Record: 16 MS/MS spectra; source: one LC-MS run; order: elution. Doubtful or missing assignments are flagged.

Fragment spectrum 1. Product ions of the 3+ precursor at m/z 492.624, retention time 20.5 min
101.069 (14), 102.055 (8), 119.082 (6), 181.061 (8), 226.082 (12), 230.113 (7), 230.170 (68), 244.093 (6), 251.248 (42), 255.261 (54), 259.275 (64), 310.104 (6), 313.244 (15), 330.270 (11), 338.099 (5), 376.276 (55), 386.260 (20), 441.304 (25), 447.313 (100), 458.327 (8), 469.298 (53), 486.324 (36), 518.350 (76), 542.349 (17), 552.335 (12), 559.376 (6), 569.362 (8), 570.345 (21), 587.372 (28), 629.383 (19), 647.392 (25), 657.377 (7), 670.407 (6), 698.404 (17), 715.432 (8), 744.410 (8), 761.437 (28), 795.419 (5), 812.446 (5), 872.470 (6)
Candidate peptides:
1. QK[TMT6plex]TQNEAAK[TMT6plex] (0.99)
Chemical formula: C57[13C]8H112N16[15N]2O20; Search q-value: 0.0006; Precursor neutral mass: 1474.850 Da; Residues the ladder does not order: Q1-K2
Peak assignments:
101.069 14 a1
102.055 8 imm. E
119.082 6 none
181.061 8 none
226.082 12 int. NE-H2O
230.113 7 int. TQ
230.170 68 cleaved tag
244.093 6 int. NE
251.248 42 none
255.261 54 none
259.275 64 none
310.104 6 none
313.244 15 none
330.270 11 none
338.099 5 none
376.276 55 y1
386.260 20 none
441.304 25 none
447.313 100 y2
458.327 8 a2
469.298 53 b2-NH3
486.324 36 b2
518.350 76 y3
542.349 17 none
552.335 12 none
559.376 6 a3
569.362 8 b3-H2O
570.345 21 b3-NH3
587.372 28 b3
629.383 19 y4-H2O
647.392 25 y4
657.377 7 none
670.407 6 none
698.404 17 b4-NH3
715.432 8 b4
744.410 8 y5-NH3
761.437 28 y5
795.419 5 none
812.446 5 b5-NH3
872.470 6 y6-NH3

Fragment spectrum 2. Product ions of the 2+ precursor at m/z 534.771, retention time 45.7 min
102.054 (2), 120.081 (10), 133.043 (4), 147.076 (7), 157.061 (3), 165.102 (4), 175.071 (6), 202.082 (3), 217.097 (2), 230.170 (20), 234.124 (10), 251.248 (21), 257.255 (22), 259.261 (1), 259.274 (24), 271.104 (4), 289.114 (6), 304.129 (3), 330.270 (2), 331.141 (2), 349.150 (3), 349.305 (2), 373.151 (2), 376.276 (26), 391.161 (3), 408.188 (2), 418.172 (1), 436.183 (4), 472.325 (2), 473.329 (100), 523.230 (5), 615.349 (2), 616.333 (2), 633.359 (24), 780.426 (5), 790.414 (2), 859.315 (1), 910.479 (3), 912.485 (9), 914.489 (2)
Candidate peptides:
1. SSNFC[Carbamidomethyl]PK[TMT6plex] (0.99)
Chemical formula: C43[13C]4H74N11[15N]O14S; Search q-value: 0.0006; Precursor neutral mass: 1067.527 Da; Residues the ladder does not order: none
Peak assignments:
102.054 2 none
120.081 10 imm. F
133.043 4 imm. C(cam)
147.076 7 a2
157.061 3 b2-H2O
165.102 4 none
175.071 6 b2
202.082 3 int. SN
217.097 2 none
230.170 20 cleaved tag
234.124 10 none
251.248 21 none
257.255 22 none
259.261 1 none
259.274 24 none
271.104 4 b3-H2O
289.114 6 b3
304.129 3 none
330.270 2 none
331.141 2 int. SNF-H2O
349.150 3 int. SNF
349.305 2 none
373.151 2 none
376.276 26 y1
391.161 3 none
408.188 2 a4
418.172 1 b4-H2O
436.183 4 b4
472.325 2 none
473.329 100 y2
523.230 5 none
615.349 2 y3-H2O
616.333 2 y3-NH3
633.359 24 y3
780.426 5 y4
790.414 2 none
859.315 1 none
910.479 3 none
912.485 9 none
914.489 2 none

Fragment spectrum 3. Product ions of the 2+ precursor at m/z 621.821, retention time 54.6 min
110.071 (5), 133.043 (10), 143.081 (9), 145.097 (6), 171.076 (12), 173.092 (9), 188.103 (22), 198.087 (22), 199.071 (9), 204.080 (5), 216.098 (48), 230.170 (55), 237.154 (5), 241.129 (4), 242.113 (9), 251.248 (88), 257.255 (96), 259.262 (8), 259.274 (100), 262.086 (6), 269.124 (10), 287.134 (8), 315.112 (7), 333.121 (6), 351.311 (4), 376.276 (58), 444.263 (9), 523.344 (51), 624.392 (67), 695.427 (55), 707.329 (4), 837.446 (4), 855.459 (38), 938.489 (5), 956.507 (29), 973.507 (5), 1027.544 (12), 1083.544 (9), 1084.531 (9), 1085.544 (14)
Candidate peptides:
1. NTATC[Carbamidomethyl]ATFK[TMT6plex] (0.99)
Chemical formula: C50[13C]4H88N13[15N]O17S; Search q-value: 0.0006; Precursor neutral mass: 1241.627 Da; Residues the ladder does not order: N1-T2
Peak assignments:
110.071 5 none
133.043 10 imm. C(cam)
143.081 9 none
145.097 6 int. TA-CO
171.076 12 none
173.092 9 int. TA
188.103 22 a2
198.087 22 b2-H2O
199.071 9 b2-NH3
204.080 5 none
216.098 48 b2
230.170 55 cleaved tag
237.154 5 none
241.129 4 none
242.113 9 none
251.248 88 none
257.255 96 none
259.262 8 none
259.274 100 none
262.086 6 int. TC[Carbamidomethyl]
269.124 10 b3-H2O
287.134 8 b3
315.112 7 int. ATC[Carbamidomethyl]-H2O
333.121 6 int. ATC[Carbamidomethyl]
351.311 4 none
376.276 58 y1
444.263 9 none
523.344 51 y2
624.392 67 y3
695.427 55 y4
707.329 4 none
837.446 4 y5-H2O
855.459 38 y5
938.489 5 y6-H2O
956.507 29 y6
973.507 5 none
1027.544 12 y7
1083.544 9 none
1084.531 9 none
1085.544 14 none

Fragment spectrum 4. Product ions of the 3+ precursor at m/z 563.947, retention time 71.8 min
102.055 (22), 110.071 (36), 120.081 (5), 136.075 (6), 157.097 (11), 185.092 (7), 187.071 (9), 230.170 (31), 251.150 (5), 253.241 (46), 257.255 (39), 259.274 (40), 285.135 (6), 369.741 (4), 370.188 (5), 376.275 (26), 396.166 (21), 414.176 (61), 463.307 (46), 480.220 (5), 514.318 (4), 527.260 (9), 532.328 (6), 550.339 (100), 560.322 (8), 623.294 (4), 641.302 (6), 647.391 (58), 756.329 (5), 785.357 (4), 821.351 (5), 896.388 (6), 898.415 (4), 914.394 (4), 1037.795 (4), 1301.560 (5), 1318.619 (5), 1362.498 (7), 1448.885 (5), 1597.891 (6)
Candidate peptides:
1. EFHLNDTGEPSSK[TMT6plex] (0.99)
Chemical formula: C70[13C]4H113N18[15N]O26; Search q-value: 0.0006; Precursor neutral mass: 1688.819 Da; Residues the ladder does not order: E1-H3, T7-G8
Peak assignments:
102.055 22 a1
110.071 36 imm. H
120.081 5 imm. F
136.075 6 none
157.097 11 int. PS-CO
185.092 7 int. PS
187.071 9 int. GE
230.170 31 cleaved tag
251.150 5 int. HL
253.241 46 none
257.255 39 none
259.274 40 none
285.135 6 int. FH
369.741 4 none
370.188 5 none
376.275 26 y1
396.166 21 b3-H2O
414.176 61 b3
463.307 46 y2
480.220 5 int. HLND
514.318 4 none
527.260 9 b4
532.328 6 y3-H2O
550.339 100 y3
560.322 8 none
623.294 4 b5-H2O
641.302 6 b5
647.391 58 y4
756.329 5 b6
785.357 4 none
821.351 5 none
896.388 6 b8-H2O
898.415 4 none
914.394 4 b8
1037.795 4 none
1301.560 5 none
1318.619 5 none
1362.498 7 none
1448.885 5 none
1597.891 6 none

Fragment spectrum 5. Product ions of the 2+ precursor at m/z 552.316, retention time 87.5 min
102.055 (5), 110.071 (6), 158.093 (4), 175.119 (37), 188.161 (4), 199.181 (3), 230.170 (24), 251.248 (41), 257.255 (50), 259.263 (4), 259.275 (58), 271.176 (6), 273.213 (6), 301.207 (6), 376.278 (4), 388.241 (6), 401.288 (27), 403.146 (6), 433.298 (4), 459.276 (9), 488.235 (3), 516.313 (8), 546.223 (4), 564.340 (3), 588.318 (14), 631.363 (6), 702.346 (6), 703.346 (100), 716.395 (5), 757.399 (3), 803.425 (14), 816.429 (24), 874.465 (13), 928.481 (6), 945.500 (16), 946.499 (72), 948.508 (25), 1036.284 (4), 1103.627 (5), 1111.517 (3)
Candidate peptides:
1. [TMT6plex]-ATE[Carbamidomethyl]DIIR (0.40)
Precursor neutral mass: 1102.617 Da
Peak assignments:
102.055 5 none
110.071 6 none
158.093 4 y1-NH3
175.119 37 y1
188.161 4 none
199.181 3 none
230.170 24 cleaved tag
251.248 41 none
257.255 50 none
259.263 4 none
259.275 58 none
271.176 6 y2-NH3
273.213 6 a1
301.207 6 b1
376.278 4 none
388.241 6 none
401.288 27 y3
403.146 6 int. TE[Carbamidomethyl]D
433.298 4 none
459.276 9 none
488.235 3 none
516.313 8 y4
546.223 4 none
564.340 3 none
588.318 14 b3
631.363 6 none
702.346 6 none
703.346 100 b4
716.395 5 none
757.399 3 none
803.425 14 y6
816.429 24 b5
874.465 13 none
928.481 6 none
945.500 16 none
946.499 72 none
948.508 25 none
1036.284 4 none
1103.627 5 p
1111.517 3 none

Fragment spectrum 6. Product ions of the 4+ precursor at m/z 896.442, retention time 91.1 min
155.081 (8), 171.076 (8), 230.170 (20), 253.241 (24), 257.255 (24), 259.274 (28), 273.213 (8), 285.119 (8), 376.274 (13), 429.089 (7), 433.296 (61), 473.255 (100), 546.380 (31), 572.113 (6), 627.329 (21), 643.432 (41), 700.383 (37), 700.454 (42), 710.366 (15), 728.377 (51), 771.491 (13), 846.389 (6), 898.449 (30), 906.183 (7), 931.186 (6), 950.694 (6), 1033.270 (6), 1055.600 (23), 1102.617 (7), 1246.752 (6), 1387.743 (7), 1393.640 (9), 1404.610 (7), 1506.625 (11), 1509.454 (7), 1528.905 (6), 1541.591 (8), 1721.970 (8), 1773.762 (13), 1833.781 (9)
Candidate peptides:
1. [TMT6plex]-AGDPGTP[Oxidation]GPP[Oxidation]GESGTQGERGEQGFP[Oxidation]GNAGPIGK[TMT6plex] (0.35)
Precursor neutral mass: 3581.739 Da
Peak assignments:
155.081 8 int. PG
171.076 8 int. P[Oxidation]G
230.170 20 cleaved tag
253.241 24 none
257.255 24 none
259.274 28 none
273.213 8 a1
285.119 8 int. P[Oxidation]GN
376.274 13 y1
429.089 7 none
433.296 61 y2
473.255 100 b3
546.380 31 y3
572.113 6 none
627.329 21 b5
643.432 41 y4
700.383 37 a6
700.454 42 y5
710.366 15 b6-H2O
728.377 51 b6
771.491 13 y6
846.389 6 none
898.449 30 b8
906.183 7 none
931.186 6 none
950.694 6 none
1033.270 6 none
1055.600 23 y9
1102.617 7 none
1246.752 6 none
1387.743 7 y12
1393.640 9 none
1404.610 7 none
1506.625 11 none
1509.454 7 none
1528.905 6 none
1541.591 8 none
1721.970 8 none
1773.762 13 none
1833.781 9 none

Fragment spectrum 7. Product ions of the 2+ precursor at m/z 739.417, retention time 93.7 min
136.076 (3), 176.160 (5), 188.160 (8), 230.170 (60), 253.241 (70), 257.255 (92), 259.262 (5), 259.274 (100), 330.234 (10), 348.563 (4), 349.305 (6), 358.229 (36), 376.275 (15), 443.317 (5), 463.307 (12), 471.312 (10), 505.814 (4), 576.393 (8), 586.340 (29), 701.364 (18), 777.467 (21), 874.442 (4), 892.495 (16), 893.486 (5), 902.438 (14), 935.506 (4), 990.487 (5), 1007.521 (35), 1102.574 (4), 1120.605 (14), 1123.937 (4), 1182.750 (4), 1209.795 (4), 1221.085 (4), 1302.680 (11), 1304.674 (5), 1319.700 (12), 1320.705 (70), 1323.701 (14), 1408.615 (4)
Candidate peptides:
1. [TMT6plex]-QLN[Deamidated]DSNLSK[TMT6plex] (0.99)
Chemical formula: C57[13C]8H110N14[15N]2O22; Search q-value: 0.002; Precursor neutral mass: 1476.819 Da; Residues the ladder does not order: S5-N6
Peak assignments:
136.076 3 none
176.160 5 none
188.160 8 none
230.170 60 cleaved tag
253.241 70 none
257.255 92 none
259.262 5 none
259.274 100 none
330.234 10 a1
348.563 4 none
349.305 6 none
358.229 36 b1
376.275 15 y1
443.317 5 a2
463.307 12 y2
471.312 10 b2
505.814 4 none
576.393 8 y3
586.340 29 b3
701.364 18 b4
777.467 21 y5
874.442 4 a6
892.495 16 y6
893.486 5 none
902.438 14 b6
935.506 4 none
990.487 5 y7-NH3
1007.521 35 y7
1102.574 4 none
1120.605 14 y8
1123.937 4 none
1182.750 4 none
1209.795 4 none
1221.085 4 none
1302.680 11 none
1304.674 5 none
1319.700 12 none
1320.705 70 none
1323.701 14 none
1408.615 4 none

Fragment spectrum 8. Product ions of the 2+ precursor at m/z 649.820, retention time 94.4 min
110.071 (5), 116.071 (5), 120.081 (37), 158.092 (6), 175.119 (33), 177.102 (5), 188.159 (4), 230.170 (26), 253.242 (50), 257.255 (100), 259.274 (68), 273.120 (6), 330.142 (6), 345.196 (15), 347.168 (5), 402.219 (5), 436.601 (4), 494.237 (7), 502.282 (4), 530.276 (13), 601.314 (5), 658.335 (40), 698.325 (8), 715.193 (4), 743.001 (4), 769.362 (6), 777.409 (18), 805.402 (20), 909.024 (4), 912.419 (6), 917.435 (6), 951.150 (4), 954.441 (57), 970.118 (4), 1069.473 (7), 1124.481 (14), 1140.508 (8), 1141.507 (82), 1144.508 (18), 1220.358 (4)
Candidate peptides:
1. [TMT6plex]-DGQAGFFGDR (0.75)
Precursor neutral mass: 1297.625 Da
Peak assignments:
110.071 5 none
116.071 5 none
120.081 37 imm. F
158.092 6 y1-NH3
175.119 33 y1
177.102 5 none
188.159 4 none
230.170 26 cleaved tag
253.242 50 none
257.255 100 none
259.274 68 none
273.120 6 y2-NH3
330.142 6 y3-NH3
345.196 15 b1
347.168 5 y3
402.219 5 b2
436.601 4 none
494.237 7 y4
502.282 4 a3
530.276 13 b3
601.314 5 b4
658.335 40 b5
698.325 8 y6
715.193 4 none
743.001 4 none
769.362 6 y7
777.409 18 a6
805.402 20 b6
909.024 4 none
912.419 6 none
917.435 6 none
951.150 4 none
954.441 57 y9
970.118 4 none
1069.473 7 none
1124.481 14 none
1140.508 8 none
1141.507 82 none
1144.508 18 none
1220.358 4 none

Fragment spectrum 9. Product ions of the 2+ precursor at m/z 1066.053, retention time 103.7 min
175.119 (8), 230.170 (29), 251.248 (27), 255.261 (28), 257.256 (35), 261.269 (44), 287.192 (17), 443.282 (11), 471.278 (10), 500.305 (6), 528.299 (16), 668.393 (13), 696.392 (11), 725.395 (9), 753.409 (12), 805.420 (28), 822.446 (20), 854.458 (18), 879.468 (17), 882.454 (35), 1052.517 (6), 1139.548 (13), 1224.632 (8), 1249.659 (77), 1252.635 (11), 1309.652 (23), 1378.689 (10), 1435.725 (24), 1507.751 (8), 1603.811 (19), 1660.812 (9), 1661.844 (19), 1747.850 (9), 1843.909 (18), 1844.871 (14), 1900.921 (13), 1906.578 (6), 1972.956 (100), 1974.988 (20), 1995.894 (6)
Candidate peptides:
1. [TMT6plex]-GPSGPAGEP[Oxidation]GSLGPPGPIGER (0.75)
Precursor neutral mass: 2130.091 Da
Peak assignments:
175.119 8 y1
230.170 29 cleaved tag
251.248 27 none
255.261 28 none
257.256 35 none
261.269 44 none
287.192 17 b1
443.282 11 a3
471.278 10 b3
500.305 6 a4
528.299 16 b4
668.393 13 a6
696.392 11 b6
725.395 9 y7
753.409 12 b7
805.420 28 y8-NH3
822.446 20 y8
854.458 18 a8
879.468 17 y9
882.454 35 b8
1052.517 6 b10
1139.548 13 b11
1224.632 8 none
1249.659 77 y13
1252.635 11 b12
1309.652 23 b13
1378.689 10 y14
1435.725 24 y15
1507.751 8 none
1603.811 19 y17
1660.812 9 y18
1661.844 19 none
1747.850 9 y19
1843.909 18 none
1844.871 14 none
1900.921 13 none
1906.578 6 none
1972.956 100 none
1974.988 20 none
1995.894 6 none

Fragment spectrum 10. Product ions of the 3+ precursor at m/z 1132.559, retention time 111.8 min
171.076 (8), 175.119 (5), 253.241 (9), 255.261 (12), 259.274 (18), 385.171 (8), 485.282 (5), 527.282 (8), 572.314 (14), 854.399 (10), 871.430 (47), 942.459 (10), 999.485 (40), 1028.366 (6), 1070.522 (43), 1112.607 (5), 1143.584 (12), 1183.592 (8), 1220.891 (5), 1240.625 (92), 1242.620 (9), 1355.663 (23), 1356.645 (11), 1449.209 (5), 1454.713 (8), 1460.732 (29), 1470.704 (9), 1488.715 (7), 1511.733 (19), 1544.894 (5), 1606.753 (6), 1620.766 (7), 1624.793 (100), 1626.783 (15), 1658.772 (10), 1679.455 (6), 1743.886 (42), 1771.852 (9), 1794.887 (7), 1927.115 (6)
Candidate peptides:
1. [TMT6plex]-GLQGERGTDGGSGSP[Oxidation]GLP[Oxidation]GVDGLAGAP[Oxidation]GESGPVGR (0.75)
Precursor neutral mass: 3394.655 Da
Peak assignments:
171.076 8 int. P[Oxidation]G
175.119 5 y1
253.241 9 none
255.261 12 none
259.274 18 none
385.171 8 int. P[Oxidation]GVD
485.282 5 y5
527.282 8 none
572.314 14 y6
854.399 10 y9-NH3
871.430 47 y9
942.459 10 y10
999.485 40 y11
1028.366 6 none
1070.522 43 y12
1112.607 5 none
1143.584 12 b9
1183.592 8 y13
1220.891 5 none
1240.625 92 y14
1242.620 9 none
1355.663 23 y15
1356.645 11 none
1449.209 5 none
1454.713 8 y16
1460.732 29 a14
1470.704 9 b14-H2O
1488.715 7 b14
1511.733 19 y17
1544.894 5 none
1606.753 6 y18-H2O
1620.766 7 none
1624.793 100 y18
1626.783 15 none
1658.772 10 b16
1679.455 6 none
1743.886 42 a17
1771.852 9 b17
1794.887 7 y20
1927.115 6 none

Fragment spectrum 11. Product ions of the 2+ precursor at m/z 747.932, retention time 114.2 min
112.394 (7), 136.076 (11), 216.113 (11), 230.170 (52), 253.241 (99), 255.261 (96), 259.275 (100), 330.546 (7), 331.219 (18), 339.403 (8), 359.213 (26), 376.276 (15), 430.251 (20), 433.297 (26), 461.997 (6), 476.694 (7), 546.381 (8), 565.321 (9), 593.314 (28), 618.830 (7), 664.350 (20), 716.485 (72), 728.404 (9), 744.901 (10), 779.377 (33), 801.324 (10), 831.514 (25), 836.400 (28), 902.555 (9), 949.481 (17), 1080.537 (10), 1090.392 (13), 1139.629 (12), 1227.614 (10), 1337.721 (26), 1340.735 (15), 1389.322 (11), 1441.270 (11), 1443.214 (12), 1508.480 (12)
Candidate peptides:
1. [TMT6plex]-EAYAN[Deamidated]GLIGK[TMT6plex] (0.99)
Chemical formula: C62[13C]8H113N13[15N]2O20; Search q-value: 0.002; Precursor neutral mass: 1493.849 Da; Residues the ladder does not order: none
Peak assignments:
112.394 7 none
136.076 11 imm. Y
216.113 11 none
230.170 52 cleaved tag
253.241 99 none
255.261 96 none
259.275 100 none
330.546 7 none
331.219 18 a1
339.403 8 none
359.213 26 b1
376.276 15 y1
430.251 20 b2
433.297 26 y2
461.997 6 none
476.694 7 none
546.381 8 y3
565.321 9 a3
593.314 28 b3
618.830 7 none
664.350 20 b4
716.485 72 y5
728.404 9 none
744.901 10 none
779.377 33 b5
801.324 10 none
831.514 25 y6
836.400 28 b6
902.555 9 y7
949.481 17 b7
1080.537 10 none
1090.392 13 none
1139.629 12 none
1227.614 10 none
1337.721 26 none
1340.735 15 none
1389.322 11 none
1441.270 11 none
1443.214 12 none
1508.480 12 none

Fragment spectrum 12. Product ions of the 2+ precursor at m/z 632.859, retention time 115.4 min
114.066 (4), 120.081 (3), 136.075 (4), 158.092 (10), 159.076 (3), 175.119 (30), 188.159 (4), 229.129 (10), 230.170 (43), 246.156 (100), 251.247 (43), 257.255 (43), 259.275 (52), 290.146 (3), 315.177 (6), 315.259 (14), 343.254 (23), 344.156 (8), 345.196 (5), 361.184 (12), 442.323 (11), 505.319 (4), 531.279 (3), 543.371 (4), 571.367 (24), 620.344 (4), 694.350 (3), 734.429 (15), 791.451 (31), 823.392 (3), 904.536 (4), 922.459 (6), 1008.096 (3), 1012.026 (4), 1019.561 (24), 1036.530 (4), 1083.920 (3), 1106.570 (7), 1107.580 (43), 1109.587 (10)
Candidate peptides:
1. [TMT6plex]-LVEYGIN[Deamidated]AR (0.99)
Chemical formula: C54[13C]4H94N13[15N]O17; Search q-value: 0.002; Precursor neutral mass: 1263.703 Da; Residues the ladder does not order: none
Peak assignments:
114.066 4 none
120.081 3 none
136.075 4 imm. Y
158.092 10 y1-NH3
159.076 3 none
175.119 30 y1
188.159 4 none
229.129 10 y2-NH3
230.170 43 cleaved tag
246.156 100 y2
251.247 43 none
257.255 43 none
259.275 52 none
290.146 3 none
315.177 6 none
315.259 14 a1
343.254 23 b1
344.156 8 y3-NH3
345.196 5 none
361.184 12 y3
442.323 11 b2
505.319 4 none
531.279 3 none
543.371 4 a3
571.367 24 b3
620.344 4 none
694.350 3 y6
734.429 15 b4
791.451 31 b5
823.392 3 y7
904.536 4 b6
922.459 6 y8
1008.096 3 none
1012.026 4 none
1019.561 24 b7
1036.530 4 none
1083.920 3 none
1106.570 7 none
1107.580 43 none
1109.587 10 none

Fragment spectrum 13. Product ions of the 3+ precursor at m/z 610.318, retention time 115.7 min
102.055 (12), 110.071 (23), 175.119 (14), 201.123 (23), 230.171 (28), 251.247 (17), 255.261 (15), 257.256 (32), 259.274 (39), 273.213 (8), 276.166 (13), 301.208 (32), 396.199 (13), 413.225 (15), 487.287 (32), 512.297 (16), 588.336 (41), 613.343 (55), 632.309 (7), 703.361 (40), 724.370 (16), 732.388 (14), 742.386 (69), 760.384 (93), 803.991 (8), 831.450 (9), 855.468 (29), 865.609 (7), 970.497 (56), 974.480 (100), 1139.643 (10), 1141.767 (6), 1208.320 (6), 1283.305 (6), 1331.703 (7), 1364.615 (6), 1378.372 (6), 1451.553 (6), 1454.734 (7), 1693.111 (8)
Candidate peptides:
1. [TMT6plex]-WTNEVDLETVHTR (0.99)
Chemical formula: C77[13C]4H126N21[15N]O26; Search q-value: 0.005; Precursor neutral mass: 1827.932 Da; Termini: one end was not made by the enzyme; Residues the ladder does not order: W1-E4
Peak assignments:
102.055 12 imm. E
110.071 23 imm. H
175.119 14 y1
201.123 23 int. TV
230.171 28 cleaved tag
251.247 17 none
255.261 15 none
257.256 32 none
259.274 39 none
273.213 8 none
276.166 13 y2
301.208 32 none
396.199 13 y3-NH3
413.225 15 y3
487.287 32 none
512.297 16 y4
588.336 41 none
613.343 55 y5
632.309 7 none
703.361 40 none
724.370 16 y6-H2O
732.388 14 a4
742.386 69 y6
760.384 93 b4
803.991 8 none
831.450 9 none
855.468 29 y7
865.609 7 none
970.497 56 y8
974.480 100 b6
1139.643 10 none
1141.767 6 none
1208.320 6 none
1283.305 6 none
1331.703 7 none
1364.615 6 none
1378.372 6 none
1451.553 6 none
1454.734 7 none
1693.111 8 none

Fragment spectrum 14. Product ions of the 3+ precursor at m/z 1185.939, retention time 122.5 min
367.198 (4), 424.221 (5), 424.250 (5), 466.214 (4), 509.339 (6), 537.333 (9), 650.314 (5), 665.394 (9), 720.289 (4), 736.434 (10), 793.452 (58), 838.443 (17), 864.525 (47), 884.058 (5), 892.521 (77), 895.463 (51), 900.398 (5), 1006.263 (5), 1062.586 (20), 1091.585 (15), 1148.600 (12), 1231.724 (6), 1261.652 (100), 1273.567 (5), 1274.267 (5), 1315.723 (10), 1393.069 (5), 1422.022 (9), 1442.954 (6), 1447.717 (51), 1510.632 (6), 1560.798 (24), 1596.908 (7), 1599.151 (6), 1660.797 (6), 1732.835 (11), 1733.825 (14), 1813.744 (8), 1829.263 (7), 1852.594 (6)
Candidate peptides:
1. [TMT6plex]-GHLGAAGVP[Oxidation]GPVGPEGPQGDIGEP[Oxidation]GPVGPP[Oxidation]GELGPR (0.35)
Precursor neutral mass: 3554.795 Da
Peak assignments:
367.198 4 int. VP[Oxidation]GP
424.221 5 int. P[Oxidation]GPVG
424.250 5 b2
466.214 4 none
509.339 6 a3
537.333 9 b3
650.314 5 none
665.394 9 b5
720.289 4 none
736.434 10 b6
793.452 58 b7
838.443 17 y8
864.525 47 a8
884.058 5 none
892.521 77 b8
895.463 51 y9
900.398 5 none
1006.263 5 none
1062.586 20 b10
1091.585 15 y11
1148.600 12 y12
1231.724 6 none
1261.652 100 y13
1273.567 5 none
1274.267 5 none
1315.723 10 b13
1393.069 5 none
1422.022 9 none
1442.954 6 none
1447.717 51 y15
1510.632 6 none
1560.798 24 y16
1596.908 7 none
1599.151 6 none
1660.797 6 none
1732.835 11 y18
1733.825 14 y18 isotope
1813.744 8 none
1829.263 7 none
1852.594 6 none

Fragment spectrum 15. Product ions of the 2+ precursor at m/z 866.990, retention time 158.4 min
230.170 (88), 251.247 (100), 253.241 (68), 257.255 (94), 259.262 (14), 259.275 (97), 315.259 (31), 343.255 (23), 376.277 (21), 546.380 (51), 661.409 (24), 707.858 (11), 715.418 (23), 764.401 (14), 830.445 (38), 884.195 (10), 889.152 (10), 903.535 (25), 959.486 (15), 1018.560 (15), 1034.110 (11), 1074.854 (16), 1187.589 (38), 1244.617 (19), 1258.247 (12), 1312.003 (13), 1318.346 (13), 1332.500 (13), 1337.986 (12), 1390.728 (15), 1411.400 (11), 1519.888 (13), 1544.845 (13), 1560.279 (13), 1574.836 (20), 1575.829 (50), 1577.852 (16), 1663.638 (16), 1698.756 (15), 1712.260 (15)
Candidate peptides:
1. [TMT6plex]-ISGLDDEIN[Deamidated]GLK[TMT6plex] (0.99)
Chemical formula: C70[13C]8H131N15[15N]2O26; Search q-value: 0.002; Precursor neutral mass: 1731.965 Da; Residues the ladder does not order: S2-D5
Peak assignments:
230.170 88 cleaved tag
251.247 100 none
253.241 68 none
257.255 94 none
259.262 14 none
259.275 97 none
315.259 31 a1
343.255 23 b1
376.277 21 y1
546.380 51 y3
661.409 24 y4
707.858 11 none
715.418 23 b5
764.401 14 none
830.445 38 b6
884.195 10 none
889.152 10 none
903.535 25 y6
959.486 15 b7
1018.560 15 y7
1034.110 11 none
1074.854 16 none
1187.589 38 b9
1244.617 19 b10
1258.247 12 none
1312.003 13 none
1318.346 13 none
1332.500 13 none
1337.986 12 none
1390.728 15 y11
1411.400 11 none
1519.888 13 none
1544.845 13 none
1560.279 13 none
1574.836 20 none
1575.829 50 none
1577.852 16 none
1663.638 16 none
1698.756 15 none
1712.260 15 none

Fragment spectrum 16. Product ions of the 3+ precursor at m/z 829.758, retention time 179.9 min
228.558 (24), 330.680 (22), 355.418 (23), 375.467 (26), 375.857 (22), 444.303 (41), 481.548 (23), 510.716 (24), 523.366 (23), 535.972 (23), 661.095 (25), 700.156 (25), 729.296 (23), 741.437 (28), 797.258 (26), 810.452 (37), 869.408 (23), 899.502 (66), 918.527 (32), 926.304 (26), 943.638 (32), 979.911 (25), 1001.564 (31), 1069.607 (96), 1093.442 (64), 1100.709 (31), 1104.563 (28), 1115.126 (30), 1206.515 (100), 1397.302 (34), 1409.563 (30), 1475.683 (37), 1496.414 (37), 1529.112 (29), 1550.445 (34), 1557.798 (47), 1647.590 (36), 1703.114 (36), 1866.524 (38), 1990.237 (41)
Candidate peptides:
1. [TMT6plex]-TIPEASALGLVLSENEENESR (0.85)
Chemical formula: C102[13C]4H176N27[15N]O40; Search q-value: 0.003; Precursor neutral mass: 2486.252 Da; Residues the ladder does not order: T1-I2, P3-A5, S6-A7, L10-V11, S13-R21
Peak assignments:
228.558 24 none
330.680 22 none
355.418 23 none
375.467 26 none
375.857 22 none
444.303 41 b2
481.548 23 none
510.716 24 none
523.366 23 none
535.972 23 none
661.095 25 none
700.156 25 none
729.296 23 none
741.437 28 b5
797.258 26 none
810.452 37 b6-H2O
869.408 23 none
899.502 66 b7
918.527 32 none
926.304 26 none
943.638 32 none
979.911 25 none
1001.564 31 none
1069.607 96 b9
1093.442 64 y9
1100.709 31 none
1104.563 28 none
1115.126 30 none
1206.515 100 y10
1397.302 34 none
1409.563 30 none
1475.683 37 y13
1496.414 37 none
1529.112 29 none
1550.445 34 none
1557.798 47 none
1647.590 36 none
1703.114 36 none
1866.524 38 none
1990.237 41 none

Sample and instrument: Taxon: Mytilus galloprovincialis. Experimental condition: run type: fraction series; material: gills; mixed conditions: control, solvent control (acetone) and TDCPP 10 µg/L at 7 and 28 days; extract: high pH reversed-phase peptide fraction; fraction: fraction 3. The digesting enzyme was trypsin. Run on LTQ Orbitrap Elite.